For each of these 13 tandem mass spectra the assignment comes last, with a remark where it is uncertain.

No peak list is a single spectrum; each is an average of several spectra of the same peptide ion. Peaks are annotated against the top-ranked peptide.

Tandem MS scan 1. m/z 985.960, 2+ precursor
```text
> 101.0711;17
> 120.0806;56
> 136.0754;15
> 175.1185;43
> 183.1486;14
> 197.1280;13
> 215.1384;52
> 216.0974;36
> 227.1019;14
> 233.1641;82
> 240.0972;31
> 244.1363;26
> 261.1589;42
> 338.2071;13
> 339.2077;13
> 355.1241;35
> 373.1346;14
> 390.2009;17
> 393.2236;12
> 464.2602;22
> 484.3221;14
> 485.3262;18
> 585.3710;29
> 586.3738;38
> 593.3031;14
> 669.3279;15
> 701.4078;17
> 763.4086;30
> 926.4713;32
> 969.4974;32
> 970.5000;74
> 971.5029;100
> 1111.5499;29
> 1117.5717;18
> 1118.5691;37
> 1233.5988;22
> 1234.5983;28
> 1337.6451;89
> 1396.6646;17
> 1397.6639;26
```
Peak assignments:
mz,ion
175.1185,y1
393.2236,y3
464.2602,y4
593.3031,y5
763.4086,y7
926.4713,y8
1111.5499,y10
1337.6451,y12
669.3279,y12^2+
261.1589,b2
390.2009,b3
233.1641,a2
101.0711,Q immonium
120.0806,F immonium
136.0754,Y immonium
Top candidate: FIEQ[Deamidated]DPEGQYGLEAAFR, 0.99
Molecular formula: C89H127N21O30; Intensity explained: 41%

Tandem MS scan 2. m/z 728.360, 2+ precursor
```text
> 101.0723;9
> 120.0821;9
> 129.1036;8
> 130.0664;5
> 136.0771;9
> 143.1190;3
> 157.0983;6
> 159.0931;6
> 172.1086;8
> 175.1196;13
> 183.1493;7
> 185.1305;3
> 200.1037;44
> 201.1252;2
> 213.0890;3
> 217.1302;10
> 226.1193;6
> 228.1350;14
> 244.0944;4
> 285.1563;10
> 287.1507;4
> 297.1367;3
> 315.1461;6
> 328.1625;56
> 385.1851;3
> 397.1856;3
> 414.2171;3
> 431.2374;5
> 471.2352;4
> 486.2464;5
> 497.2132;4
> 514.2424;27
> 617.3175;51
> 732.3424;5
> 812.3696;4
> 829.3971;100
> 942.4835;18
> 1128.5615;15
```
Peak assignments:
mz,ion
175.1196,y1
431.2374,y4
617.3175,y5
732.3424,y6
829.3971,y7
942.4835,y8
1128.5615,y9
200.1037,b2
328.1625,b3
514.2424,b4
812.3696,y7-NH3
497.2132,b4-NH3
172.1086,a2
486.2464,a4
213.0890,int. PD
228.1350,int. VQ
287.1507,int. QW-CO
315.1461,int. QW
414.2171,int. VQW
101.0723,Q immonium
159.0931,W immonium
Top candidate: [Carbamyl]-GVQWIPDWGQAR, 0.99
Molecular formula: C66H94N20O18; Intensity explained: 81%

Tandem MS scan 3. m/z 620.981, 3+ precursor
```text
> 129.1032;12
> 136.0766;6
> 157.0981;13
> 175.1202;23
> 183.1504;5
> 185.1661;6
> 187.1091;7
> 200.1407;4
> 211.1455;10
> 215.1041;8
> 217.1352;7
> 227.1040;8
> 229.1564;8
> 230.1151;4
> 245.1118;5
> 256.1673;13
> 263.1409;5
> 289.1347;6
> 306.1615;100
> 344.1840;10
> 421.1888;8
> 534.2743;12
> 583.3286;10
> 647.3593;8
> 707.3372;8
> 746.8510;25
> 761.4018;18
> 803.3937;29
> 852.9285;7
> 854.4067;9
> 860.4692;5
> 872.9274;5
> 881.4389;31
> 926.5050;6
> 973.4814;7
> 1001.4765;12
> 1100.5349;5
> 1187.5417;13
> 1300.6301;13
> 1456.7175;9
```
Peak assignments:
mz,ion
175.1202,y1
306.1615,y2
421.1888,y3
534.2743,y4
647.3593,y5
761.4018,y6
860.4692,y7
746.8510,y12^2+
803.3937,y13^2+
852.9285,y14^2+
881.4389,y15^2+
157.0981,b2
256.1673,b3
707.3372,b7
854.4067,b8
1001.4765,b9
289.1347,y2-NH3
872.9274,y15-NH3^2+
129.1032,a2
973.4814,a9
Top candidate: VGVLSNDFFVNLLDMR plus a sodium ion in place of a proton (+21.982 Da), site not determined, 0.99

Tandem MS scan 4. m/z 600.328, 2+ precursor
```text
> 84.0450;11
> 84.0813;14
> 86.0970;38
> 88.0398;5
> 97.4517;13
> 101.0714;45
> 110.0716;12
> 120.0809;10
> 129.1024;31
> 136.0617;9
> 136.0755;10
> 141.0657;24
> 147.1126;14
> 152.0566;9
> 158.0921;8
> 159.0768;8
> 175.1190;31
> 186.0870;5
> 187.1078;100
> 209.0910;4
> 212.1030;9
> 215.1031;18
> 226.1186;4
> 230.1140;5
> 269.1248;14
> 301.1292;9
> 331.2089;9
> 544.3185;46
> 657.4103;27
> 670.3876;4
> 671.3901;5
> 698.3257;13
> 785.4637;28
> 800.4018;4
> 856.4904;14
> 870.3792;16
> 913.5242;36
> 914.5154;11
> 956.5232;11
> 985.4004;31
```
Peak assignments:
mz,ion
175.1190,y1
331.2089,y3
544.3185,y6
657.4103,y7
785.4637,y8
856.4904,y9
913.5242,y10
159.0768,b2
158.0921,y1-NH3
141.0657,b2-H2O
269.1248,b3-H2O
84.0450,Q-NH3 immonium
86.0970,L/I immonium
101.0714,Q immonium
914.5154,y10 isotope
Top candidate: GTQGAQLGGVGVR, 0.99
Molecular formula: C49H86N18O17; Intensity explained: 49%

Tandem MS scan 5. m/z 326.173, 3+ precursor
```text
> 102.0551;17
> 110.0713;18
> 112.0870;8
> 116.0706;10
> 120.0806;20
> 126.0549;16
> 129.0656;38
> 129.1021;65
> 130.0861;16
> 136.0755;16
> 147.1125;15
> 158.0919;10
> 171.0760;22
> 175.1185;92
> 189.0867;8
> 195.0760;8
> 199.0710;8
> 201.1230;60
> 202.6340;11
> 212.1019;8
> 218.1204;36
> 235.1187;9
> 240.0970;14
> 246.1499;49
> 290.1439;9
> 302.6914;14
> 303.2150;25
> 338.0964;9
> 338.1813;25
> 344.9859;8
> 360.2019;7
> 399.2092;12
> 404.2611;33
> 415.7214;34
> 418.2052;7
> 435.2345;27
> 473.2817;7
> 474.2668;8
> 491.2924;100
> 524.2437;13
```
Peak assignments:
mz,ion
175.1185,y1
303.2150,y2
404.2611,y3
202.6340,y3^2+
491.2924,y4
246.1499,y4^2+
302.6914,y5^2+
360.2019,y6^2+
158.0919,y1-NH3
473.2817,y4-H2O
474.2668,y4-NH3
415.7214,y7-NH3^2+
240.0970,b2-H2O
102.0551,a1
171.0760,int. ST-H2O
189.0867,int. ST
201.1230,int. IS
112.0870,R-NH3 immonium
Top candidate: EQDISTKR, 0.99
Molecular formula: C39H69N13O16; Intensity explained: 57%

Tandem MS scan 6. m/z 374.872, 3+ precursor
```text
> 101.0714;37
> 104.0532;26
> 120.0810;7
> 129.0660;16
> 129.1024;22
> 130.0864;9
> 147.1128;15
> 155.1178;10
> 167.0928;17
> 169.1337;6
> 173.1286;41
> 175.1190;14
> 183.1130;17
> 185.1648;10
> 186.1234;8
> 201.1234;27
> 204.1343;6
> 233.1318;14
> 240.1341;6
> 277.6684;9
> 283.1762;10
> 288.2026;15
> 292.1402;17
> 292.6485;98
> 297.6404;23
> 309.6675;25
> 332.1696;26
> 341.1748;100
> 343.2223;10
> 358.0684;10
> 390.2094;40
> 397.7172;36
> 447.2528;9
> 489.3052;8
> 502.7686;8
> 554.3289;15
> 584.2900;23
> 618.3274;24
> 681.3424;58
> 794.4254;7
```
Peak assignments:
mz,ion
175.1190,y1
390.2094,y4
584.2900,y5
292.6485,y5^2+
681.3424,y6
341.1748,y6^2+
794.4254,y7
397.7172,y7^2+
447.2528,y8^2+
129.0660,b2
332.1696,y6-H2O^2+
101.0714,a2
173.1286,int. TV-CO
183.1130,int. TV-H2O
201.1234,int. TV
292.1402,int. PH[Carbamidomethyl]
Top candidate: GATVLPH[Carbamidomethyl]GTGR, 0.99
Molecular formula: C47H79N17O15; Intensity explained: 64%

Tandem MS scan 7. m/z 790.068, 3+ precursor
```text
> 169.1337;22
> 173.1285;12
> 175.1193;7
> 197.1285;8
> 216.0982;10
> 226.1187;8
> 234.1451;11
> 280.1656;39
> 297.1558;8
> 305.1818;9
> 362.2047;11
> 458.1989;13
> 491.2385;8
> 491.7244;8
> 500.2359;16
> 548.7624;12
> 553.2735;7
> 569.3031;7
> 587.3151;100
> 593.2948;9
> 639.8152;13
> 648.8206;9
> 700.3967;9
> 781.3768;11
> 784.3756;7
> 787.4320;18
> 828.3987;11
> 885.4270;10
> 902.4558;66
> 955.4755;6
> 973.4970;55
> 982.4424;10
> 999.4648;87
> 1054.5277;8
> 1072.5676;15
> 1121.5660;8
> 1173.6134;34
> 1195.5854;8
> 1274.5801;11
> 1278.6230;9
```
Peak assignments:
mz,ion
234.1451,y2
362.2047,y4
587.3151,y6
700.3967,y7
787.4320,y8
902.4558,y9
973.4970,y10
1072.5676,y11
1173.6134,y12
216.0982,b2
553.2735,b5
828.3987,b7
885.4270,b8
999.4648,b9
500.2359,b9^2+
548.7624,b10^2+
1195.5854,b11
648.8206,b12^2+
569.3031,y6-H2O
982.4424,b9-NH3
491.7244,b9-NH3^2+
1278.6230,b12-H2O
639.8152,b12-H2O^2+
169.1337,int. PV-CO
197.1285,int. PV
226.1187,int. PQ
297.1558,int. PQA
Top candidate: SQTVHFQGNPVTVAN[Deamidated]SIPQAGSK, 0.99
Molecular formula: C102H162N30O35; Intensity explained: 80%

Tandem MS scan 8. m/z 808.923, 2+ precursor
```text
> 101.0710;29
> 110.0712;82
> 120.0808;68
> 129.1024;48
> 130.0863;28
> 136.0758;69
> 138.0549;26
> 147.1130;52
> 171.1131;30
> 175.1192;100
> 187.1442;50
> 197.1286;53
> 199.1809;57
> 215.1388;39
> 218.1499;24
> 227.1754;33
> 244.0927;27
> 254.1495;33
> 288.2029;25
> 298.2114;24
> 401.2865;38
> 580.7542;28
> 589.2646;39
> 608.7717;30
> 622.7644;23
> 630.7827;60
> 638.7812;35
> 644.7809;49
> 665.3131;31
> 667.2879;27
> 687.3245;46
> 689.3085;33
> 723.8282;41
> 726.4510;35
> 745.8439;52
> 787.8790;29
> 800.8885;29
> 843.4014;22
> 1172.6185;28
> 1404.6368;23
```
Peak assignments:
mz,ion
175.1192,y1
288.2029,y2
401.2865,y3
726.4510,y6
227.1754,b2
298.2114,b3
687.3245,y12-NH3^2+
199.1809,a2
Top candidate: LIAM[Oxidation]AEN[Deamidated]MPIDILR, 0.80; else LIAMAEN[Deamidated]M[Oxidation]PIDILR, 0.15

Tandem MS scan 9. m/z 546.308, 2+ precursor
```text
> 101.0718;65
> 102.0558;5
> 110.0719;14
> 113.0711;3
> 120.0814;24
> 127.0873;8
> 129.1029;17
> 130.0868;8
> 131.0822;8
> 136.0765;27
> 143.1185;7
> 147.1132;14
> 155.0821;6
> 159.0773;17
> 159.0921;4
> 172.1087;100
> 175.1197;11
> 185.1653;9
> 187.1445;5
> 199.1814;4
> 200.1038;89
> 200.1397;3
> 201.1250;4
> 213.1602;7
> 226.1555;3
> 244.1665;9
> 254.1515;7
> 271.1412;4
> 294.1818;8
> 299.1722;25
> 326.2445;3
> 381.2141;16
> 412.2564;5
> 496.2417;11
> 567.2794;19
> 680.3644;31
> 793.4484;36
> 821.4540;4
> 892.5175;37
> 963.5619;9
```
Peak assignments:
mz,ion
147.1132,y1
294.1818,y2
381.2141,y3
496.2417,y4
567.2794,y5
680.3644,y6
793.4484,y7
892.5175,y8
963.5619,y9
200.1038,b2
299.1722,b3
412.2564,b4
129.1029,y1-H2O
130.0868,y1-NH3
101.0718,a1
172.1087,a2
185.1653,int. VL-CO
213.1602,int. VL
326.2445,int. VLL
120.0814,F immonium
Top candidate: [Carbamidomethyl]-AAVLLADSFK, 0.99
Molecular formula: C50H82N12O15; Intensity explained: 78%

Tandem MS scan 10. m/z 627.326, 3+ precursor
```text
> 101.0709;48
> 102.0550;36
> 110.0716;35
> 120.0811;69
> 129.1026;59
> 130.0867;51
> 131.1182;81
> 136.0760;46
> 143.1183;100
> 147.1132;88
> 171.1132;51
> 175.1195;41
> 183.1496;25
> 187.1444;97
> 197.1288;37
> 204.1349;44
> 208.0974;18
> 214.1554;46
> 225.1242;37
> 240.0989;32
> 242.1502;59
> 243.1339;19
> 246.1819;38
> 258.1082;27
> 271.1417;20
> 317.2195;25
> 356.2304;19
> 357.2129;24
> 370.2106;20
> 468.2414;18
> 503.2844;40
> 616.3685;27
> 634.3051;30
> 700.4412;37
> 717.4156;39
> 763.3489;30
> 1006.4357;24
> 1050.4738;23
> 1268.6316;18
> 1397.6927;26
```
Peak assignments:
mz,ion
147.1132,y1
246.1819,y2
503.2844,y4
616.3685,y5
717.4156,y6
1268.6316,y11
1397.6927,y12
242.1502,b2
370.2106,b3
1050.4738,b9
129.1026,y1-H2O
130.0867,y1-NH3
356.2304,y3-H2O
357.2129,y3-NH3
225.1242,b2-NH3
214.1554,a2
101.0709,Q immonium
102.0550,E immonium
Top candidate: LQQIEEETGLTIEQVK plus a sodium ion in place of a proton (+21.982 Da), site not determined, 0.99

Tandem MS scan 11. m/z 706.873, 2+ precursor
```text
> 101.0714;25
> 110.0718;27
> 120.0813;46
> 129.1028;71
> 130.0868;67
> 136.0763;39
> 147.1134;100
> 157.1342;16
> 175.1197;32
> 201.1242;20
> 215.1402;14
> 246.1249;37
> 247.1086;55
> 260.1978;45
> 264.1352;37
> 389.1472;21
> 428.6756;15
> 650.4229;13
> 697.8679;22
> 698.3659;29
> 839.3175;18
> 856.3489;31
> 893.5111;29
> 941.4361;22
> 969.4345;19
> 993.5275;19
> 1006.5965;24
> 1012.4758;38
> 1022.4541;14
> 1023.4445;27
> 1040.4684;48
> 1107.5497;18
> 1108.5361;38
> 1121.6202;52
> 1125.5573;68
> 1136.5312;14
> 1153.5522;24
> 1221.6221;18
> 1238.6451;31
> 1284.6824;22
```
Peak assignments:
mz,ion
147.1134,y1
260.1978,y2
893.5111,y8
1006.5965,y9
1121.6202,y10
1284.6824,y11
856.3489,b7
969.4345,b8
1040.4684,b9
1153.5522,b10
129.1028,y1-H2O
130.0868,y1-NH3
389.1472,b3-H2O
839.3175,b7-NH3
1022.4541,b9-H2O
1023.4445,b9-NH3
1136.5312,b10-NH3
101.0714,a1
264.1352,a2
941.4361,a8
1012.4758,a9
1125.5573,a10
697.8679,parent-H2O^2+
698.3659,parent-NH3^2+
136.0763,Y immonium
Top candidate: QYDINEAIALLK and a sodium ion in place of a proton (+21.982 Da), position not fixed by the fragments, 0.99

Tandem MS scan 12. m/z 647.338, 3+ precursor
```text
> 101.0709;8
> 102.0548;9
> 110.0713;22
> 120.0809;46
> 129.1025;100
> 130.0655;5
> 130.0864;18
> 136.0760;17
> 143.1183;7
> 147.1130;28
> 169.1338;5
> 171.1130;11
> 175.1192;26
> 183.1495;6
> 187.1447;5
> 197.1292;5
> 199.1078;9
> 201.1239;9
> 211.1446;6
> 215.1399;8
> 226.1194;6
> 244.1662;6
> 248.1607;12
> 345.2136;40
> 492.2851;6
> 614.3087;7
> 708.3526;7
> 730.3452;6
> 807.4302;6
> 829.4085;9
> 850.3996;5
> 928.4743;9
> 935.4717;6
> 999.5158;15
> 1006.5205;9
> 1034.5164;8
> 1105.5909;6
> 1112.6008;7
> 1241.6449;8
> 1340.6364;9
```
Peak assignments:
mz,ion
147.1130,y1
248.1607,y2
345.2136,y3
492.2851,y4
708.3526,y6
807.4302,y7
1241.6449,y11
614.3087,y16^3+
850.3996,b7
1034.5164,b9
129.1025,y1-H2O
130.0864,y1-NH3
211.1446,b2-NH3
1006.5205,a9
101.0709,Q immonium
102.0548,E immonium
120.0809,F immonium
Top candidate: VKDDLQELAVVESFPTK plus a sodium ion in place of a proton (+21.982 Da), site not determined, 0.99

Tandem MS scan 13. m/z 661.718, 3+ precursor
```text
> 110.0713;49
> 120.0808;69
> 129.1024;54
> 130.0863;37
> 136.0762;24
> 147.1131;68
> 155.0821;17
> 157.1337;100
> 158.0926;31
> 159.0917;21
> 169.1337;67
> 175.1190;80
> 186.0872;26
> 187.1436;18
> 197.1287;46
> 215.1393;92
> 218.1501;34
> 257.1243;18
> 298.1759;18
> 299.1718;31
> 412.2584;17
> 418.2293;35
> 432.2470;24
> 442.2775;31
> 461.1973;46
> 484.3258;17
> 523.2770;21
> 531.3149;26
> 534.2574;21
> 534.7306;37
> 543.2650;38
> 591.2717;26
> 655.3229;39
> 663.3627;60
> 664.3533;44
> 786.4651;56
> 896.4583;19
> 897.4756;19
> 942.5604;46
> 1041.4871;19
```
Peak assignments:
mz,ion
147.1131,y1
218.1501,y2
418.2293,y4
531.3149,y5
786.4651,y8
942.5604,y10
129.1024,y1-H2O
130.0863,y1-NH3
257.1243,int. AQG
299.1718,int. GVAA
136.0762,Y immonium
Top candidate: RYIPQAIAQGVAAIIAEAK, 0.90
Molecular formula: C90H151N25O25; Intensity explained: 28%

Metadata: The sample material stems from Escherichia coli. Fragmentation was carried out by HCD.